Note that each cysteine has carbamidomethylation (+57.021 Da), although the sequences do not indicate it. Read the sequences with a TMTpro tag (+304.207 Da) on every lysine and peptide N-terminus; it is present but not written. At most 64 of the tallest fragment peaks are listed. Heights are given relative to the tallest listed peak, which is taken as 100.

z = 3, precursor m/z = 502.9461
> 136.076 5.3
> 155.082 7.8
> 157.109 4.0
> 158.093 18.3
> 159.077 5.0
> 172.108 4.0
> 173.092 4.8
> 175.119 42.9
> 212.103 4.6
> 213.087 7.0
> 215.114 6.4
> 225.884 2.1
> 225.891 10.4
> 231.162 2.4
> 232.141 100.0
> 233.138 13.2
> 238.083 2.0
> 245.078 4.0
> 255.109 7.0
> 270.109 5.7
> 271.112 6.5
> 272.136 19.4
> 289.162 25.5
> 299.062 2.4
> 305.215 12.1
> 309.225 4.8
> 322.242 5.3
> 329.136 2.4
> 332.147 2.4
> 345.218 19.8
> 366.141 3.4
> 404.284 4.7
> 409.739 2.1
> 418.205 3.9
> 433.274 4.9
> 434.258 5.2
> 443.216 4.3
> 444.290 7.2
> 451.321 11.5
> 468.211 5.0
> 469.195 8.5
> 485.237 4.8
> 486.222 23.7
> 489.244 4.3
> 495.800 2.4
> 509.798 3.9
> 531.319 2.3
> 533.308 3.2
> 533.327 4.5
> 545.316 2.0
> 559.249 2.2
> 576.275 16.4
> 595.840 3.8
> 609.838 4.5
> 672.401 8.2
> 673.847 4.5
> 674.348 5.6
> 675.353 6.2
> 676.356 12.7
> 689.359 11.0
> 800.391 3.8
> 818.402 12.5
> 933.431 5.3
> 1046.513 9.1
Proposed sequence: RLDELSAENR, very high
Modified residues: only the fixed ones; Chemical formula: C56[13C]7H108N18[15N]2O22; Monoisotopic mass: 1505.8123 Da; Explained intensity: 41%; Cleavages seen: 9 of 9; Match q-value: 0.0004; Taxon: Rattus norvegicus; Precursor neutral mass: 1505.816 Da; Residues whose order the peaks leave open: none
Peak annotations: y1 at 175.119, y2 at 289.162, b3++ at 345.218, y2-NH3 at 272.136, y1-NH3 at 158.093, y5 at 576.275, y7 at 818.402, whole tag at 305.215, y6 at 689.359, y9 at 1046.513, b3-NH3 at 672.401, y8 at 933.431, b8++ at 609.838, y4 at 489.244, y1-H2O at 157.109, y3 at 418.205, b6++ at 509.798, y7-H2O at 800.391, b1++ at 231.162, y5-NH3 at 559.249, b4++ at 409.739, b7++ at 545.316

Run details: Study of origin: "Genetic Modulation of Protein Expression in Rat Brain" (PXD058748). The sample was taken from Rattus norvegicus. Sample details: material: whole brain. The peptides come from proteins digested with trypsin. Peptides were fragmented with HCD and the spectra were recorded on Orbitrap Fusion.